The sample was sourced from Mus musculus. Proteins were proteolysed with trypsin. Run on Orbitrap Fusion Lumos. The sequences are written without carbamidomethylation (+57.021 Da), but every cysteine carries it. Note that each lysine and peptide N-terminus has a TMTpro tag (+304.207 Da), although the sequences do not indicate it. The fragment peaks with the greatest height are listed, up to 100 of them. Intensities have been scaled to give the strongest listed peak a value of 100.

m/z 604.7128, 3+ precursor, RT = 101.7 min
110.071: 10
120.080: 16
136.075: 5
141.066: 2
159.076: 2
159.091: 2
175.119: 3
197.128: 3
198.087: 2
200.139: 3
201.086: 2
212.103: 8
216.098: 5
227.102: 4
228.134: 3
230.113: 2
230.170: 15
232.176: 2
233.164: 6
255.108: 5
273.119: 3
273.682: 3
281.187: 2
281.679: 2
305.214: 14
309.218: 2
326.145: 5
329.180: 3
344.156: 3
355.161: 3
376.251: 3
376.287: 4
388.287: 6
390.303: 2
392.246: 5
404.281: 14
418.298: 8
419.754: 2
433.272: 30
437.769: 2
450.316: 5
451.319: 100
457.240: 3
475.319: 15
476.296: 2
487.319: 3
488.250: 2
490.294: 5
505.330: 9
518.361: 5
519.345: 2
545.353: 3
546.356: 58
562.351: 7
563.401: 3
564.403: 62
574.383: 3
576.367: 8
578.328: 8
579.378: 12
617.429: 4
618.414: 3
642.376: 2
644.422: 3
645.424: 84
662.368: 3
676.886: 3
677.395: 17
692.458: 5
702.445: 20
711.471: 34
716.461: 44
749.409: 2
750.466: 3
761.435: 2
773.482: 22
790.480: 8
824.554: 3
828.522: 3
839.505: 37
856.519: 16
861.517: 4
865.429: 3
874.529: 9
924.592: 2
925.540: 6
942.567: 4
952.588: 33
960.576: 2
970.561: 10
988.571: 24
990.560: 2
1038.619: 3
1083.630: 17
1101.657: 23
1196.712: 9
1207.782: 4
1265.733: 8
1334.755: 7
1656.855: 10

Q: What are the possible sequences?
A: QIVAGTNLFIK
P(correct): 0.99

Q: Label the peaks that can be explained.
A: y1 451.32; b3 645.42; y2 564.40; b2 546.36; b4 716.46; y3 711.47; b1 433.27; b7 988.57; b8 1101.66; b5 773.48; b6-H2O 856.52; immonium F 120.08; cleaved tag 305.21; b7-H2O 970.56; b6 874.53; int. AGT-H2O 212.10; int. GTN-H2O 255.11; int. TN 216.10; a2 518.36; a3 617.43; int. NL-CO 200.14; y4 824.55; int. NL 228.13; int. GTN 273.12; int. AGTN 344.16; int. TNL 329.18; int. GT-H2O 141.07; int. GT 159.08; a7 960.58; int. AGT 230.11; int. TN-H2O 198.09
Probable co-eluting peptide: ANIVHLMLSSPEQIQK, 4+, precursor 604.85. Ions: b2 490.29; y2 579.38; y3 692.46; b4 702.45; b5 839.51; b6 952.59; b7 1083.63; b8 1196.71